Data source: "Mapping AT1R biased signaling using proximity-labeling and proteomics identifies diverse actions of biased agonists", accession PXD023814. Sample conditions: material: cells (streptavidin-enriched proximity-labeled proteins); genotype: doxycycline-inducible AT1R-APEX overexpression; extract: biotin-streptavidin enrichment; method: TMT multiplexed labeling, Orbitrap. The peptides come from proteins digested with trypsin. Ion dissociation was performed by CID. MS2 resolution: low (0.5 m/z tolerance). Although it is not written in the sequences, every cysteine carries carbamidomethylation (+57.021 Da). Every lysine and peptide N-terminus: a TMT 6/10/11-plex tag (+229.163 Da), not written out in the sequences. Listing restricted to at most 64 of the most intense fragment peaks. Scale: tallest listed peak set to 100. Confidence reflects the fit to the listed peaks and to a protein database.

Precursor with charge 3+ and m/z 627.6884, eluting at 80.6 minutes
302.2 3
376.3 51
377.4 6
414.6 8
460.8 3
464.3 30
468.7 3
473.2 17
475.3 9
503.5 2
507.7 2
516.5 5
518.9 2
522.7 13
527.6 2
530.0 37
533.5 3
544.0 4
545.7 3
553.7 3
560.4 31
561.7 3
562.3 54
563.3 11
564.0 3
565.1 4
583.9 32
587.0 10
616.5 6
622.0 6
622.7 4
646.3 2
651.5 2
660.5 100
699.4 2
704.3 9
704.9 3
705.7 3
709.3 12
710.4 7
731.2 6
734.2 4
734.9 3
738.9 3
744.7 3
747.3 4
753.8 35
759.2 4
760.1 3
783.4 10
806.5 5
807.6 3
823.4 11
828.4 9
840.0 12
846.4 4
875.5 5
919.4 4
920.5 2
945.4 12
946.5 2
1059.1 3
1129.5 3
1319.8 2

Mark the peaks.
660.5 b10++, 562.3 y2, 376.3 y1, 530.0 b8++, 753.8 b11++, 464.3 b7-H2O++, 473.2 b7++, 945.4 b7, 709.3 y3, 823.4 y4, 563.3 y2 isotope, 587.0 b9++, 828.4 b6-H2O, 414.6 b6-H2O++, 710.4 y3 isotope, 377.4 y1 isotope, 806.5 y4-NH3, 846.4 b6, 468.7 y5++, 807.6 y4-NH3 isotope, 646.3 b4, 1319.8 b10, 946.5 b7 isotope

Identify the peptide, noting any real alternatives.
DATEISVLNFWK 99%

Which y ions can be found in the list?
y1, y2, y3, y4 and y5.